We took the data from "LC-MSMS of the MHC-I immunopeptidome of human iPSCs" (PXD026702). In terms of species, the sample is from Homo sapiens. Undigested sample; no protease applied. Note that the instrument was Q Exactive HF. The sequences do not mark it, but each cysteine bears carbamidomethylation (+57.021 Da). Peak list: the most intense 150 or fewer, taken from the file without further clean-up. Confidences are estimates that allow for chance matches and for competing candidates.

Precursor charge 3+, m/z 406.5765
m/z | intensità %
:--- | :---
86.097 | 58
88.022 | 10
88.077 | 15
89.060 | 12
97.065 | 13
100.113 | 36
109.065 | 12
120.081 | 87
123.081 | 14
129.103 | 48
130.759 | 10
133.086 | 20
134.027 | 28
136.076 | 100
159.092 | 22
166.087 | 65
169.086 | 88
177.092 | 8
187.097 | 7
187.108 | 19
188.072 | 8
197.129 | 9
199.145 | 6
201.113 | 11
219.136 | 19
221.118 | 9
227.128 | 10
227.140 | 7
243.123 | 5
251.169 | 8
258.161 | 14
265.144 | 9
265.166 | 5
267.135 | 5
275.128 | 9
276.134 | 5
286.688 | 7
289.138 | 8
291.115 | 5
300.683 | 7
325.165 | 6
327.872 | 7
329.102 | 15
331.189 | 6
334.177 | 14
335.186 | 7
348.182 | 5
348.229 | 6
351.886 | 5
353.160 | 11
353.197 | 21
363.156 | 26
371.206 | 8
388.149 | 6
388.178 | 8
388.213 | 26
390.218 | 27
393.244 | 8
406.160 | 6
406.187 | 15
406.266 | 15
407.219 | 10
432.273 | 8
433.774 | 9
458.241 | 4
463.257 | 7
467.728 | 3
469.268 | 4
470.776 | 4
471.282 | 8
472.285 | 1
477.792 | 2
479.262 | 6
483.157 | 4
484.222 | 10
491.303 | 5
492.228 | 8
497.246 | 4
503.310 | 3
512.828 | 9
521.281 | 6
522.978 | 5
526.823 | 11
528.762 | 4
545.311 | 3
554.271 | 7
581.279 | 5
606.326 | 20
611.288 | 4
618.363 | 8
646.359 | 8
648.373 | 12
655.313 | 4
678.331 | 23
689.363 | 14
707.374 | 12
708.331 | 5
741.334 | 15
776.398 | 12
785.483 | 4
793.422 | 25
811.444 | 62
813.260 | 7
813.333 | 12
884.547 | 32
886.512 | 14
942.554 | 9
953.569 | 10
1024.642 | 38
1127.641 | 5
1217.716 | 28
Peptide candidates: {"RKFPAGKVPAF": "secure"}
PTMs: none; Theoretical neutral mass: 1216.7081 Da; Precursor error: -0.3 ppm; Bonds covered: 7 of 10; Protein's organism: Homo sapiens
Ion assignments:
120.081 immonium F
166.087 y(1)
265.166 b(4)^2
300.683 b(5)^2
334.177 y(3)
393.244 b(7)^2
432.273 b(3)
433.774 b(8)-18^2
491.303 b(9)^2
526.823 b(10)^2
618.363 y(6)
785.483 b(7)
884.547 b(8)
1217.716 p